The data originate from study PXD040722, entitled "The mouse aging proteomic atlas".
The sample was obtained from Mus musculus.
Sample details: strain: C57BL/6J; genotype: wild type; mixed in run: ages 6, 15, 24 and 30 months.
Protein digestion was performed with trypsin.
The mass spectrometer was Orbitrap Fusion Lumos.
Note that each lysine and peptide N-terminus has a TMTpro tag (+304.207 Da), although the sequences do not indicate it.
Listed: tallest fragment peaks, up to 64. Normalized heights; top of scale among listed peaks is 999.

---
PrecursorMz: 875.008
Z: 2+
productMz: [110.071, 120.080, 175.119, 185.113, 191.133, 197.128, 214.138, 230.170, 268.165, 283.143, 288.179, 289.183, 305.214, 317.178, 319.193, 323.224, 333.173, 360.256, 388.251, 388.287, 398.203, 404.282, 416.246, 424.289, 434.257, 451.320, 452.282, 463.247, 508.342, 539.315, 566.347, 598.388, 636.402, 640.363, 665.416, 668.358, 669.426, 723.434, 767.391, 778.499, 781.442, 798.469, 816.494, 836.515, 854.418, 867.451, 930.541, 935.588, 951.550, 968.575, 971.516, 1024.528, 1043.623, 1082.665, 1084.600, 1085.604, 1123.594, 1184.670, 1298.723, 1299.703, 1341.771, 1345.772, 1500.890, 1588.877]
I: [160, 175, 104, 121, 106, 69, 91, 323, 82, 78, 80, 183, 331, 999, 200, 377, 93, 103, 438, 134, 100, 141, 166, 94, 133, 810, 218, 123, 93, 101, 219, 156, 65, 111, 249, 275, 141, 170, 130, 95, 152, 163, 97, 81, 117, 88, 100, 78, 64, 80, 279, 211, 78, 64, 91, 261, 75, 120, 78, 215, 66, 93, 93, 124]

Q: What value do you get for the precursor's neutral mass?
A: Applying (m/z − 1.00728) × 2 yields 1748.001 Da.

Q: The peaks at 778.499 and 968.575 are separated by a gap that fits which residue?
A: The spacing of 190.076 matches tryptophan (W) with oxidation to kynurenine, whose residue mass is 190.074.

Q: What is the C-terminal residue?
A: Residue: lysine (K).

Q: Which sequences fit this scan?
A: FSELW(kyn)IVDK, 90%

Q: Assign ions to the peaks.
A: 451.320 y1; 566.347 y2; 665.416 y3; 778.499 y4; 968.575 y5; 452.282 b1; 539.315 b2; 668.358 b3; 781.442 b4; 971.516 b5; 1084.600 b6; 951.550 y5-17; 424.289 a1; 640.363 a3; 120.080 F immonium; 305.214 cleaved tag

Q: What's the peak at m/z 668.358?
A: The m/z 668.358 peak is b3, meaning the first 3 residues (FSE), charge 1+.